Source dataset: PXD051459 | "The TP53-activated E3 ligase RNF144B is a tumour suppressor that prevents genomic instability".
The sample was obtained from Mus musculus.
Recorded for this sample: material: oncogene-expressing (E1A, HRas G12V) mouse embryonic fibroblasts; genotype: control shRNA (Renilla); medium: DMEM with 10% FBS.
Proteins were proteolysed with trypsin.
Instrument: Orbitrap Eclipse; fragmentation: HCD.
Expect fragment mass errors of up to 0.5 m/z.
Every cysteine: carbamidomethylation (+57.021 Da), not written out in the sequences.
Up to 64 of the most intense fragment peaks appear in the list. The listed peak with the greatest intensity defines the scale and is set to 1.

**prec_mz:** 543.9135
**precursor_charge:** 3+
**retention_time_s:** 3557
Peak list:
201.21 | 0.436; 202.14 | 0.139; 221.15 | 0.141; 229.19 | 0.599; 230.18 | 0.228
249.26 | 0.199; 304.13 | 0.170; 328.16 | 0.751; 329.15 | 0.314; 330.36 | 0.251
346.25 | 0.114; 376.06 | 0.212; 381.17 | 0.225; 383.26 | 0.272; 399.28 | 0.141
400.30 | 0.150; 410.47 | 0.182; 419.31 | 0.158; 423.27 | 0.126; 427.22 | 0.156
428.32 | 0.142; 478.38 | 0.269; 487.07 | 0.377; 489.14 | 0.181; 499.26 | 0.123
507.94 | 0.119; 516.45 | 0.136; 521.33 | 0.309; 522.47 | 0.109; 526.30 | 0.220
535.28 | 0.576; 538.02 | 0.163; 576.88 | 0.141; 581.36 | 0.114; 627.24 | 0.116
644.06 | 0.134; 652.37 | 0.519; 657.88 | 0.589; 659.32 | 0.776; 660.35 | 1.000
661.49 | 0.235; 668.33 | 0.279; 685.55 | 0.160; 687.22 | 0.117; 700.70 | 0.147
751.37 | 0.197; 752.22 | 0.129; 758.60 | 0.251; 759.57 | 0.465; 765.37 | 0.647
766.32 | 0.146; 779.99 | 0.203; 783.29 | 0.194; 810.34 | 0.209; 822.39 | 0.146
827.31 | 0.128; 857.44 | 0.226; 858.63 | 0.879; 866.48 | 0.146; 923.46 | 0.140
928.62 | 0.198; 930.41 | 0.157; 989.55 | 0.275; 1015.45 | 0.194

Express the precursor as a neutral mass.
1628.719 Da, from (m/z − 1.00728) × 3.

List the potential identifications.
AGTFTHSYPFCWR, confident

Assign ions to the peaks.
521.33 -> y3 +CWR | 668.33 -> y4 +F | 765.37 -> y5 +P | 383.26 -> y5(2+) | 1015.45 -> y7 +SY | 576.88 -> y8(2+) +H | 627.24 -> y9(2+) +T | 751.37 -> y11(2+) +TF | 779.99 -> y12(2+) +G | 478.38 -> b5 | 538.02 -> precursor-H2O(3+) | 522.47 -> y3 isotope | 766.32 -> y5 isotope

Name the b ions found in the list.
b5.

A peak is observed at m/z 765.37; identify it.
m/z 765.37 is identified as y5, representing the last 5 residues (PFCWR), charge 1+.